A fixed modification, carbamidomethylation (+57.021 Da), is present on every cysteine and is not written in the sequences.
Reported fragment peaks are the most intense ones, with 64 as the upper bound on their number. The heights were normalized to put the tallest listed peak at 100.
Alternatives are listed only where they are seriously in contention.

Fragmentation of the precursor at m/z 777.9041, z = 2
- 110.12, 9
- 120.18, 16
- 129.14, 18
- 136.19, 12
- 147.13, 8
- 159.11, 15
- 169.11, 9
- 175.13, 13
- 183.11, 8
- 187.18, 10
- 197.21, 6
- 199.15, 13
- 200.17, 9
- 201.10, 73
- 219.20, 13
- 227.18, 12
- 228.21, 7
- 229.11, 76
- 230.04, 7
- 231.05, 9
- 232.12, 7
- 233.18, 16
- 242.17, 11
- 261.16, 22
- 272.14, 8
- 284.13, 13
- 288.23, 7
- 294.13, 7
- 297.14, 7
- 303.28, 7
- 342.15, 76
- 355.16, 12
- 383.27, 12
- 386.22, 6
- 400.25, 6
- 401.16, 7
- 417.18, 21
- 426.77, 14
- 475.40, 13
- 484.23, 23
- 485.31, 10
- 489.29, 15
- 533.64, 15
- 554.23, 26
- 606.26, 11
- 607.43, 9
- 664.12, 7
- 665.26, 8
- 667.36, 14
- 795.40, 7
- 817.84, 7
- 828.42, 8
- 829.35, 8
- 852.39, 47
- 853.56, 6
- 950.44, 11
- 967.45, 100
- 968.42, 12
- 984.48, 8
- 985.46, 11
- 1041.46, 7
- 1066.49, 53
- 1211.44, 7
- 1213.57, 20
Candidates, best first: {"DILFVN(+0.98)GQIHNAGR": "99%"}
Modified residues: deamidation on N6
Chemical formula: C68H107N21O21
Theoretical neutral mass: 1553.7950 Da
Share of listed intensity explained: 63%
Precursor neutral mass: 1553.794 Da
Stretches of unproven order: D1-I2
Ions assigned: 110.12 imm H | 120.18 imm F | 175.13 y1 | 201.10 a2 | 229.11 b2 | 232.12 y2 | 303.28 y3 | 342.15 b3 | 400.25 y4-NH3 | 417.18 y4 | 426.77 y8++ | 484.23 y9++ | 489.29 b4 | 533.64 y10++ | 554.23 y5 | 667.36 y6 | 795.40 y7 | 852.39 y8 | 853.56 y8 isotope | 950.44 y9-NH3 | 967.45 y9 | 968.42 y9 isotope | 984.48 b9-NH3 | 1066.49 y10 | 1213.57 y11

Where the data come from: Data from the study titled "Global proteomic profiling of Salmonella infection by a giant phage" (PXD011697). Biological source: Salmonella phage SPN3US. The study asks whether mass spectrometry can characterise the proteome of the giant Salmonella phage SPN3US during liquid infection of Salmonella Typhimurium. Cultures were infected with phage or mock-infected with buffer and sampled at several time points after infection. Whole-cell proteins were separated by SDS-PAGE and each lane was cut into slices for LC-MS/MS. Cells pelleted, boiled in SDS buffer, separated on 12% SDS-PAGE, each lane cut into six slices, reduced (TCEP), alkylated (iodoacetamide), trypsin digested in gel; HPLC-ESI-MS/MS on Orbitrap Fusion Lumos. Sample conditions: material: cells; medium: M9CA medium with glucose. Digestion: trypsin. The experiment used Orbitrap Fusion Lumos as its mass spectrometer. Fragment m/z values are accurate only to about 0.5.